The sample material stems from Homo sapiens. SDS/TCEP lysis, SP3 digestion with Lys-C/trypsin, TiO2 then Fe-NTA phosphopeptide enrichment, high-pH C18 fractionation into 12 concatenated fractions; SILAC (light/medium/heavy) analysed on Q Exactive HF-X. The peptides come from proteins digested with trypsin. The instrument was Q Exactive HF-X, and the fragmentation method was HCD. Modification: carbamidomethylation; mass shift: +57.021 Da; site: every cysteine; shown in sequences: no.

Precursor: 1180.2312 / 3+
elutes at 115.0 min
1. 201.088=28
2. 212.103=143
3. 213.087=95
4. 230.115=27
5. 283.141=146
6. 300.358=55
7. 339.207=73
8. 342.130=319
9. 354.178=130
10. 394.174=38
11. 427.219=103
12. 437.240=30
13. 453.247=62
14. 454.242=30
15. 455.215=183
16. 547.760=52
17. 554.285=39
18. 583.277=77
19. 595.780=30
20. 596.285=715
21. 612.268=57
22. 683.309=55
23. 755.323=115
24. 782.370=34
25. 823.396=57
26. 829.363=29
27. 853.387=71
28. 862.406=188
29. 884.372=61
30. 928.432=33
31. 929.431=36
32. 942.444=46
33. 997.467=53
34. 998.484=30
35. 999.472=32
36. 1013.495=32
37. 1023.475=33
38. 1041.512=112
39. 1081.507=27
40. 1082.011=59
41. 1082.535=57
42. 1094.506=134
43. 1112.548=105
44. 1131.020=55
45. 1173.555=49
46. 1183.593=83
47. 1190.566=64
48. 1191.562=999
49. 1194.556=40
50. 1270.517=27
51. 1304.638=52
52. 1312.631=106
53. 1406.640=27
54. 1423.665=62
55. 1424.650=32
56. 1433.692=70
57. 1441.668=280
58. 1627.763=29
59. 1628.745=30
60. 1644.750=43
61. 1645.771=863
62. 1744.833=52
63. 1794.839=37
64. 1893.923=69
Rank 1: LGLGIDEDEVAAEEPNAAVPDEIPPLEGDEDASR(+6)
Confidence: very high
Calculated monoisotopic mass: 3537.6578 Da; Mass error: +3.9 ppm; Bonds covered: 18 of 33; Protein: Heat shock protein HSP 90-beta (HSP90AB1, P08238); Species: Homo sapiens
Fragment annotation: y11 at 1191.562, y15 at 1645.771, y11++ at 596.285, int. PDE at 342.130, b14 at 1441.668, int. PDEI at 455.215, y5-H2O++ at 283.141, int. PN at 212.103, y10 at 1094.506, int. PNAA at 354.178, y7 at 755.323, b10 at 1041.512, b13 at 1312.631, b11 at 1112.548, int. PD at 213.087, b12 at 1183.593, y5 at 583.277, y3 at 339.207, y13 at 1433.692, b19 at 1893.923, b14-H2O at 1423.665, int. PNAAV at 453.247, y8 at 884.372, y15++ at 823.396, y9 at 997.467, y10++ at 547.760, y12 at 1304.638, y16 at 1744.833, y11-H2O at 1173.555, b9 at 942.444, b18 at 1794.839, int. EIPP at 437.240, y15-NH3 at 1628.745, y4 at 454.242, y15-H2O at 1627.763, int. AE at 201.088